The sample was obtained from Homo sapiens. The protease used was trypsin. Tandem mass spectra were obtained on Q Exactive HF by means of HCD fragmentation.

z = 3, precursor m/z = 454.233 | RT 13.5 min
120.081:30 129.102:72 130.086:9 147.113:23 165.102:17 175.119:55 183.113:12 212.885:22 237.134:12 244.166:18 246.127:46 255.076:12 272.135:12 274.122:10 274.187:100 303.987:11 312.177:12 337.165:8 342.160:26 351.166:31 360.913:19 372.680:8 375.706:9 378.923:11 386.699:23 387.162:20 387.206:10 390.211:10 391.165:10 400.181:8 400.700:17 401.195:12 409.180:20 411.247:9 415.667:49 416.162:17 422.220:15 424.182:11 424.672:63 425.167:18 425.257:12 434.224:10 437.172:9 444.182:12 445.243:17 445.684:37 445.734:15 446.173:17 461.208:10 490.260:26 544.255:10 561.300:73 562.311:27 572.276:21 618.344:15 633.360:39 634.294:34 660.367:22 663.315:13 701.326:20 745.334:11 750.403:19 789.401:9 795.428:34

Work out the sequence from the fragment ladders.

The 3+ precursor ion, m/z 454.233, has neutral mass 1359.677 Da.

y series | from C-terminus | start H2O + H+ (19.018):
y1 175.119: +156.101 = R
y2 274.187: +99.068 = V
y4 490.260: +216.073 = a gap (could be D + T, or E + S, in either order)
y5 561.300: +71.040 = A
y6 660.367: +99.067 = V
y7 789.401: +129.034 = E
Last y -> MH+ (whole peptide): 571.28 = a gap, not read here

b ladder from the N-terminus, baseline proton = 1.007:
b2 272.135: +271.128 = a gap (could be D + R, in either order)
b3 387.162: +115.027 = perhaps D
b4 444.182: +57.020 = G
b5 572.276: +128.094 = K
b6 701.326: +129.050 = E

So far the sequence reads {271.128}{115.027}GKEVA{216.073}VR, with masses in place of the unread parts.

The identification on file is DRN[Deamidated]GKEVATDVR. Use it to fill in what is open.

DR accounts for the 271.128 gap (calc. 271.128).
N[Deamidated] accounts for the 115.027 gap (calc. 115.027).
TD accounts for the 216.073 gap (calc. 216.075).
Its calculated mass is 1359.674 Da, and the precursor gives 1359.677.

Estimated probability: 98%
Assigned peaks:
175.119,y(1) +R
274.187,y(2) +V
490.260,y(4) +TD
561.300,y(5) +A
660.367,y(6) +V
789.401,y(7) +E
272.135,b(2) +DR
387.162,b(3) +N[Deamidated]
444.182,b(4) +G
572.276,b(5) +K
701.326,b(6) +E
351.166,b(6) 2+
400.700,b(7) 2+ +V
544.255,b(10) 2+ +ATD
386.699,y(7)-NH3 2+
342.160,b(6)-H2O 2+